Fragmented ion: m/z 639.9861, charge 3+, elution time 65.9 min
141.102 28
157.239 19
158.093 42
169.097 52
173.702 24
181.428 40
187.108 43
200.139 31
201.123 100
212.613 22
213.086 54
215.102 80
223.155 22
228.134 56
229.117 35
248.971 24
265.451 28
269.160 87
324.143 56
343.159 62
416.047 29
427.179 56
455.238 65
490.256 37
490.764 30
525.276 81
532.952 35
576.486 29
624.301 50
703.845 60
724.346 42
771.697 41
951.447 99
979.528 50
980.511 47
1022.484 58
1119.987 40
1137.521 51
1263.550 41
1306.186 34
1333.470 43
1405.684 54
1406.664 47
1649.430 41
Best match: VDINAPDVDVRGPDWHL
Match confidence: 85%
Modifications: none
Elemental formula: C85H128N24O27
Precursor error: -0.8 ppm
Cleavages seen: 6 of 16
Taxon: Mus musculus
Observed mass: 1916.936 Da
Specificity: one end was not made by the enzyme
Order taken from the database: V1-D2, I3-A5, P6-D9, V10-R11, G12-D14, H16-L17
Interpreted peaks: 269.160 y2, 215.102 b2, 455.238 y3, 343.159 int(DIN), 427.179 int(PDVD), 1405.684 y12, 187.108 a2, 724.346 y6, 490.256 y8^2

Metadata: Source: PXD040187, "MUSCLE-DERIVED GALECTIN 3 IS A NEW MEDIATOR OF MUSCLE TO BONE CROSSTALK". Biological source: Mus musculus. The study asks whether galectin-3 released by differentiating or mechanically strained muscle cells acts as a myokine that impairs osteoblast differentiation. Proteomics covered secretomes of differentiating C2C12 myoblasts and lysates of MC-3T3 osteoblast progenitors differentiated for 0 or 3 days with or without recombinant galectin-3. Cell proteins acetone-precipitated, dissolved in urea, trypsin-digested, reduced with DTT, alkylated with IAA, C18 cleanup; C18 Hypersil Gold 90 min gradient; Q Exactive DDA top7, CID with ion-trap fragment spectra; spectral counting. The proteins had been digested by trypsin. The mass spectrometer used for acquisition was Q Exactive.